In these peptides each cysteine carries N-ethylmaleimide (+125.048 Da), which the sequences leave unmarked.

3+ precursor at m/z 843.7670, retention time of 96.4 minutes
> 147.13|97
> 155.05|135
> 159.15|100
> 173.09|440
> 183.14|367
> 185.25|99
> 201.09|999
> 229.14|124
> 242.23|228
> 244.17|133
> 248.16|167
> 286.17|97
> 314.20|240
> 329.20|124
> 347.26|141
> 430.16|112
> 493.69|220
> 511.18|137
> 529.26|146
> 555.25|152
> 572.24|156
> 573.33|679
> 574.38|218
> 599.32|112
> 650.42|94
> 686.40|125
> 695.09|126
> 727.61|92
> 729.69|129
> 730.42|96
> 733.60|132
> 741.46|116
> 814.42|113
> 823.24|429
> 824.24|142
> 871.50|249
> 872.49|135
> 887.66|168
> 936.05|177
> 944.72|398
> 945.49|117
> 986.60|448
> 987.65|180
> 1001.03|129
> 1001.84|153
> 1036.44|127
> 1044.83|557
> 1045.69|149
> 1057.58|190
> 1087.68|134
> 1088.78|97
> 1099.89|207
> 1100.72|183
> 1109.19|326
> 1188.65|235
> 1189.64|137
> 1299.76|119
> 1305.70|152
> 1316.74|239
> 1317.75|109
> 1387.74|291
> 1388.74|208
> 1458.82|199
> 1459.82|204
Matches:
1. [Acetyl]-SALQSINEWAAQTTDGKLPEVTK	85%
Chemical formula: C110H177N29O39
Calculated monoisotopic mass: 2528.2758 Da
Precursor mass error: +1.3 ppm
Cleavages seen: 20 of 22
Peak identities:
> 147.13|97 "y1"
> 155.05|135 "unassigned"
> 159.15|100 "imm W"
> 173.09|440 "a2"
> 183.14|367 "b2-H2O"
> 185.25|99 "unassigned"
> 201.09|999 "b2"
> 229.14|124 "unassigned"
> 242.23|228 "unassigned"
> 244.17|133 "unassigned"
> 248.16|167 "y2"
> 286.17|97 "a3"
> 314.20|240 "b3"
> 329.20|124 "y3-H2O"
> 347.26|141 "y3"
> 430.16|112 "unassigned"
> 493.69|220 "unassigned"
> 511.18|137 "b5-H2O"
> 529.26|146 "b5"
> 555.25|152 "unassigned"
> 572.24|156 "unassigned"
> 573.33|679 "y5"
> 574.38|218 "y5 isotope"
> 599.32|112 "unassigned"
> 650.42|94 "unassigned"
> 686.40|125 "y6"
> 695.09|126 "unassigned"
> 727.61|92 "unassigned"
> 729.69|129 "unassigned"
> 730.42|96 "unassigned"
> 733.60|132 "unassigned"
> 741.46|116 "unassigned"
> 814.42|113 "y7"
> 823.24|429 "y15²⁺"
> 824.24|142 "unassigned"
> 871.50|249 "y8"
> 872.49|135 "y8 isotope"
> 887.66|168 "y16²⁺"
> 936.05|177 "unassigned"
> 944.72|398 "y17²⁺"
> 945.49|117 "unassigned"
> 986.60|448 "y9"
> 987.65|180 "y9 isotope"
> 1001.03|129 "y18²⁺"
> 1001.84|153 "unassigned"
> 1036.44|127 "unassigned"
> 1044.83|557 "y19²⁺"
> 1045.69|149 "unassigned"
> 1057.58|190 "unassigned"
> 1087.68|134 "y10"
> 1088.78|97 "y10 isotope"
> 1099.89|207 "unassigned"
> 1100.72|183 "unassigned"
> 1109.19|326 "unassigned"
> 1188.65|235 "y11"
> 1189.64|137 "y11 isotope"
> 1299.76|119 "unassigned"
> 1305.70|152 "unassigned"
> 1316.74|239 "y12"
> 1317.75|109 "y12 isotope"
> 1387.74|291 "y13"
> 1388.74|208 "y13 isotope"
> 1458.82|199 "y14"
> 1459.82|204 "y14 isotope"

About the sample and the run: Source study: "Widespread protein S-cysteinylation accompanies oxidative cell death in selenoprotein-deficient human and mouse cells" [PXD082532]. Organisms in this study: Homo sapiens and Mus musculus. The sample: extract: in-gel tryptic digest. Protease for the digest: trypsin. The mass spectrometer used was Orbitrap Fusion Lumos, with HCD as the fragmentation method. Fragment masses are of low resolution, good to about 0.5 m/z.